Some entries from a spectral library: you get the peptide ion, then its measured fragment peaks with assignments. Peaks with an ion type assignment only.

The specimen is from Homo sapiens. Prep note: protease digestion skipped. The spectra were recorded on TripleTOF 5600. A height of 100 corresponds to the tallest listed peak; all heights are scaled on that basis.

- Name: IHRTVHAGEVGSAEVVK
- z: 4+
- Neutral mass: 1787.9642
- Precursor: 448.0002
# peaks
102.056 / 7 = Imm-E | 110.072 / 16 = Imm-H | 147.114 / 11 = y1 | 223.153 / 19 = a2 | 246.181 / 12 = y2 | 251.151 / 24 = b2 | 300.154 / 7 = internal AEV | 345.250 / 15 = y3 | 456.276 / 7 = y4-H2O | 474.294 / 30 = y4 |
508.295 / 6 = b4 | 545.333 / 34 = y5 | 607.370 / 14 = b5 | 632.368 / 19 = y6 | 671.380 / 11 = y7-H2O | 689.377 / 22 = y7 | 716.433 / 21 = a6 | 744.422 / 28 = b6 | 815.467 / 9 = b7 | 872.494 / 18 = b8 |
1001.508 / 100 = b9 | 1072.598 / 24 = a10 | 1100.585 / 15 = b10 | 1157.617 / 44 = b11 | 1226.624 / 12 = b12-H2O | 1244.640 / 10 = b12 | 1788.968 / 100 = parent
Estimated confidence: secure, 99%

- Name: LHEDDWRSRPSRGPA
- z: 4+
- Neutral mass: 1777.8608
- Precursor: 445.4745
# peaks
110.073 / 73 = Imm-H | 159.090 / 20 = Imm-W | 187.108 / 14 = y2 | 223.159 / 11 = a2 | 244.132 / 11 = y3 | 251.151 / 71 = b2 | 382.134 / 12 = internal HED | 495.216 / 11 = b4 | 497.165 / 74 = internal HEDD | 510.249 / 61 = y13+++ |
584.317 / 37 = y6 | 610.241 / 77 = b5 | 966.529 / 21 = y9-NH3 | 1152.623 / 20 = y10-NH3 | 1284.653 / 22 = y11 | 1665.778 / 100 = y14
Estimated confidence: secure, 99%

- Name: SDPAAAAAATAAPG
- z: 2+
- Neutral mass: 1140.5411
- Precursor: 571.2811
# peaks
173.092 / 100 = y2 | 244.127 / 11 = y3 | 297.154 / 9 = y4-H2O | 311.174 / 23 = internal PAAA | 442.192 / 14 = b5 | 453.249 / 14 = internal PAAAAA | 513.230 / 23 = b6 | 584.270 / 27 = b7 | 655.306 / 25 = b8 | 726.339 / 9 = b9 |
809.387 / 19 = b10-H2O | 827.389 / 8 = b10 | 880.423 / 25 = b11-H2O | 898.424 / 11 = b11 | 951.459 / 22 = b12-H2O | 969.470 / 38 = b12
Estimated confidence: secure, 99%

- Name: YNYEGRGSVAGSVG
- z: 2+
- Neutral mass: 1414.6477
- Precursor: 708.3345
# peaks
136.075 / 62 = Imm-Y | 175.108 / 16 = y2 | 244.133 / 14 = y3-H2O | 250.120 / 12 = a2 | 261.082 / 20 = b2-NH3 | 278.113 / 66 = b2 | 441.182 / 13 = b3 | 621.286 / 18 = b12++ | 783.349 / 16 = b6 | 840.374 / 14 = b7 |
846.440 / 28 = y10 | 909.379 / 19 = b8-H2O | 927.397 / 28 = b8 | 975.481 / 35 = y11 | 998.473 / 32 = a9 | 1026.467 / 55 = b9 | 1097.502 / 28 = b10 | 1138.557 / 77 = y12 | 1154.533 / 53 = b11 | 1223.545 / 100 = b12-H2O |
1241.546 / 60 = b12 | 1322.620 / 15 = b13-H2O
Estimated confidence: secure, 99%